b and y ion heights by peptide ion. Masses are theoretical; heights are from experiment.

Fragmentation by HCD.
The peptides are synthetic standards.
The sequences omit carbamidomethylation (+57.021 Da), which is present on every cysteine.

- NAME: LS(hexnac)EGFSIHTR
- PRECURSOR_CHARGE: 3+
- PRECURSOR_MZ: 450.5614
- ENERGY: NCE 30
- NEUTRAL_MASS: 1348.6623
|质荷比|相对强度|归属|
|---|---|---|
|175.119|130|y1|
|207.116|40|y3++|
|276.167|240|y2|
|307.174|80|y5++|
|380.709|80|y6++|
|409.219|240|y7++|
|413.226|519|y3|
|473.741|190|y8++|
|526.310|250|y4|
|613.342|839|y5|
|760.410|300|y6|
|817.432|999|y7|
|946.474|559|y8|
$$$$

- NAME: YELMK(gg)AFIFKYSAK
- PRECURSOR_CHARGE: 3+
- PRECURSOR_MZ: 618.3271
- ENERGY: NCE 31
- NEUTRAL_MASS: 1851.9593
|质荷比|相对强度|归属|
|---|---|---|
|147.113|160|y1|
|218.150|70|y2|
|293.113|759|b2|
|305.182|110|y3|
|372.208|40|y6++|
|406.197|130|b3|
|468.245|180|y4|
|502.284|60|y8++|
|537.803|60|y9++|
|596.340|120|y5|
|658.872|370|y10++|
|724.392|619|y11++|
|743.409|370|y6|
|779.376|50|b5|
|780.934|999|y12++|
|845.455|330|y13++|
|850.413|40|b6|
|856.493|150|y7|
|997.481|40|b7|
|1003.561|240|y8|
|1074.598|320|y9|
|1316.736|50|y10|
$$$$

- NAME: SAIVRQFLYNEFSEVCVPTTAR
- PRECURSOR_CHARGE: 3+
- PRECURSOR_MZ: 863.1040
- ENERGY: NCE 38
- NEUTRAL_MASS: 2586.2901
|质荷比|相对强度|归属|
|---|---|---|
|159.076|70|b2|
|175.119|340|y1|
|246.156|50|y2|
|272.160|100|b3|
|273.156|60|y5++|
|347.204|30|y3|
|401.732|50|b7++|
|448.251|50|y4|
|527.330|150|b5|
|545.304|999|y5|
|644.373|320|y6|
|655.389|80|b6|
|661.349|80|b11++|
|802.457|300|b7|
|804.403|899|y7|
|903.472|370|y8|
|915.541|470|b8|
|1032.514|190|y9|
|1078.604|280|b9|
|1109.042|40|y18++|
|1119.546|360|y10|
|1192.647|130|b10|
|1266.615|110|y11|
|1321.690|230|b11|
|1395.657|40|y12|
$$$$

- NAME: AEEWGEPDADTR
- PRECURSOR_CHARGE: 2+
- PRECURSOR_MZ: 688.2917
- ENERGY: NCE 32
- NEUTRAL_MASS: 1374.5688
|质荷比|相对强度|归属|
|---|---|---|
|175.119|60|y1|
|201.087|460|b2|
|276.167|509|y2|
|330.130|220|b3|
|337.659|50|y6++|
|391.194|30|y3|
|462.231|210|y4|
|516.209|50|b4|
|573.230|40|b5|
|577.258|40|y5|
|674.310|999|y6|
|702.273|30|b6|
|803.353|110|y7|
|860.374|769|y8|
|1046.454|320|y9|
|1175.496|100|y10|
$$$$

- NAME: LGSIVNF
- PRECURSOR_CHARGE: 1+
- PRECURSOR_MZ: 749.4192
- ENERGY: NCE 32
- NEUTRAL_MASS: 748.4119
|质荷比|相对强度|归属|
|---|---|---|
|166.086|140|y1|
|171.113|160|b2|
|258.145|999|b3|
|280.129|480|y2|
|371.229|470|b4|
|379.198|190|y3|
|470.297|130|b5|
|584.340|120|b6|
$$$$

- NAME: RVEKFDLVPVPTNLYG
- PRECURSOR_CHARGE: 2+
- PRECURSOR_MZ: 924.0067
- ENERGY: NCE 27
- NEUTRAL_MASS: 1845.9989
|质荷比|相对强度|归属|
|---|---|---|
|239.103|50|y2|
|352.187|20|y3|
|385.219|30|b3|
|494.285|30|b8++|
|513.314|30|b4|
|542.811|70|b9++|
|567.277|10|y5|
|592.345|120|b10++|
|640.872|50|b11++|
|660.383|20|b5|
|664.330|679|y6|
|691.396|50|b12++|
|748.417|300|b13++|
|763.398|20|y7|
|775.410|140|b6|
|804.959|579|b14++|
|860.451|450|y8|
|886.491|190|b15++|
|888.494|130|b7|
|987.562|999|b8|
|1084.615|30|b9|
|1183.683|959|b10|
|1381.784|30|b12|
|1495.827|30|b13|
|1608.911|20|b14|
$$$$

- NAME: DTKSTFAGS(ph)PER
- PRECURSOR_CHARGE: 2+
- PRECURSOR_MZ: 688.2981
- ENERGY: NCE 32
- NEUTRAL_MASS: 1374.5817
|质荷比|相对强度|归属|
|---|---|---|
|175.119|450|y1|
|304.162|120|y2|
|345.177|110|b3|
|401.214|999|y3|
|432.209|330|b4|
|568.213|90|y4|
|580.261|330|y10++|
|625.234|180|y5|
|630.785|470|y11++|
|680.325|140|b6|
|696.271|280|y6|
|843.340|400|y7|
|944.387|420|y8|
|1031.419|919|y9|
$$$$

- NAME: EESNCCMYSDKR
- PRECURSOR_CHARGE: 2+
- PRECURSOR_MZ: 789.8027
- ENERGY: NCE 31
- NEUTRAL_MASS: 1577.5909
|质荷比|相对强度|归属|
|---|---|---|
|175.119|260|y1|
|259.092|180|b2|
|303.214|999|y2|
|346.124|40|b3|
|418.241|100|y3|
|460.167|30|b4|
|480.207|20|y7++|
|505.273|340|y4|
|560.223|150|y8++|
|617.244|120|y9++|
|620.198|60|b5|
|660.760|400|y10++|
|668.336|430|y5|
|725.281|50|y11++|
|780.229|10|b6|
|799.377|340|y6|
|911.269|10|b7|
|959.407|410|y7|
|1119.438|290|y8|
|1233.481|110|y9|
|1276.391|10|b10|
|1320.513|190|y10|
$$$$

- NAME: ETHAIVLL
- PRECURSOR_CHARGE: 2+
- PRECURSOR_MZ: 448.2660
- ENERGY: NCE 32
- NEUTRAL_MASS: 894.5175
|质荷比|相对强度|归属|
|---|---|---|
|132.102|689|y1|
|245.186|280|y2|
|368.156|270|b3|
|439.194|929|b4|
|552.278|999|b5|
|651.346|759|b6|
|764.430|80|b7|
$$$$